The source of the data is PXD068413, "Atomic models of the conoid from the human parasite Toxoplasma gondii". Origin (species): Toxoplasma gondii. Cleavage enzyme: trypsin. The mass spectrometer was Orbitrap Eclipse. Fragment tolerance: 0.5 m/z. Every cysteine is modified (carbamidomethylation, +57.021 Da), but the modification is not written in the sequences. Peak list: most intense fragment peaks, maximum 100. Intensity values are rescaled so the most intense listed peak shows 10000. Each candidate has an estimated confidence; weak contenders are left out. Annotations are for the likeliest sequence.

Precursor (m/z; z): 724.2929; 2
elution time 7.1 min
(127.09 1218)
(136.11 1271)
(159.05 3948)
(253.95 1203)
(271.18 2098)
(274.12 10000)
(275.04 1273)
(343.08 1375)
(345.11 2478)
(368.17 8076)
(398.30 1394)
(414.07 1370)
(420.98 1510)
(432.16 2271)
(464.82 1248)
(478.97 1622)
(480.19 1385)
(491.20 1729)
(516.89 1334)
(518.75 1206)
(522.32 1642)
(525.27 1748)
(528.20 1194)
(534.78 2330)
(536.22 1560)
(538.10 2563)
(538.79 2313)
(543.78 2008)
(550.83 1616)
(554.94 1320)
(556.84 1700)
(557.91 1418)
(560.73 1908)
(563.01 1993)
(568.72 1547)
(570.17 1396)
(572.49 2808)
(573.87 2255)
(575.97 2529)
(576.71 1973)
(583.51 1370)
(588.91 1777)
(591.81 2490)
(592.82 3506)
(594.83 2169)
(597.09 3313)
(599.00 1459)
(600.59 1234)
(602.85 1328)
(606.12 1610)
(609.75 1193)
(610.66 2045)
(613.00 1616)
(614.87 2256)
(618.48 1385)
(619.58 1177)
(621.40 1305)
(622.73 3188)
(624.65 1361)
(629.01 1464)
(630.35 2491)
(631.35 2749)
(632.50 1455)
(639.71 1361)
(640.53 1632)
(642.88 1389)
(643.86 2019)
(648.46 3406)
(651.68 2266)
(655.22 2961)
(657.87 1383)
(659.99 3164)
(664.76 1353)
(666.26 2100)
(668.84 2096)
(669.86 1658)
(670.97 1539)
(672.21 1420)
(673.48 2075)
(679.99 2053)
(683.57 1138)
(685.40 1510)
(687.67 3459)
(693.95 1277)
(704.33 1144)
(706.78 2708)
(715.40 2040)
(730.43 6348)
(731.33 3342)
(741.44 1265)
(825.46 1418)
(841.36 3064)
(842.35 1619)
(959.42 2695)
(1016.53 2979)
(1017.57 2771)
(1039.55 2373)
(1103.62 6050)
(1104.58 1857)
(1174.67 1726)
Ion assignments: y2 = 271.18 | y3 = 368.17 | y7 = 730.43 | y9 = 959.42 | y10 = 1016.53 | y11 = 1103.62 | b2 = 159.05 | b3 = 274.12 | b4 = 345.11 | b5 = 432.16 | y6-H2O = 655.22 | y8-NH3 = 841.36 | precursor-H2O^2 = 715.40 | y7 iso1 = 731.33 | y8-NH3 iso1 = 842.35 | y11 iso1 = 1104.58
Assignment: SADASGTQGSAM[Oxidation]PHD
Estimated confidence: 99%
Not ruled out: none
Modifications: oxidation on M12
Chemical formula: C55H86N18O26S
Calculated mass: 1446.5681 Da
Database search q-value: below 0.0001
Protein's organism: Toxoplasma gondii
Residues the ladder does not order: S1-A2, T7-Q8, G9-M12, H14-D15